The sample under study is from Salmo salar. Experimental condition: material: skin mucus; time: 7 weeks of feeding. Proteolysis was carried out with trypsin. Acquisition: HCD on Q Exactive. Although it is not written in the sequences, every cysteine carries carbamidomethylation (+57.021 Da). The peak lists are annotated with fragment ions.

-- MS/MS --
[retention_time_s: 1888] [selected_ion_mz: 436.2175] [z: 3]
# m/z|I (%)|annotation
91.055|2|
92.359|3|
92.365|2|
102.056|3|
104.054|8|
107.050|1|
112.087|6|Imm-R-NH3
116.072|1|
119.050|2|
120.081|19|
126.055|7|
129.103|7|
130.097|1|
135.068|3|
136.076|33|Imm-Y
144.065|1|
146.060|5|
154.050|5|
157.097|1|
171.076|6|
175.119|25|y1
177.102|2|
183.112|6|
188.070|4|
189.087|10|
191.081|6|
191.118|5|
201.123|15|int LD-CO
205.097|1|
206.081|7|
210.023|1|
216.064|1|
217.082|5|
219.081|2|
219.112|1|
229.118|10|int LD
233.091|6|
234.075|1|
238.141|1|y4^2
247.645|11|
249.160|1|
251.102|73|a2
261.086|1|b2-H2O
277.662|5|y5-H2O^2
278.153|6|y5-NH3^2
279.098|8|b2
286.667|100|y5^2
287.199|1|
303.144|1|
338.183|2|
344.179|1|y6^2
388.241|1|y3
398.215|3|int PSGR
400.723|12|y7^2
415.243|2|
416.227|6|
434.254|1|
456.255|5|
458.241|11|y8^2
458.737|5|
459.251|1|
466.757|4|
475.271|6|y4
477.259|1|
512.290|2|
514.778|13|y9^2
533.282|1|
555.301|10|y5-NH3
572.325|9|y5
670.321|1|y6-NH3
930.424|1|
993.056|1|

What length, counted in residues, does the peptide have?
A total of 11 residues.

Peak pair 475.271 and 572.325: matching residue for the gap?
A gap of 97.054 fits proline (P), residue mass 97.053.

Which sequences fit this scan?
DYLDLDPSGRR
Match probability: 99%
Lower-ranked matches: none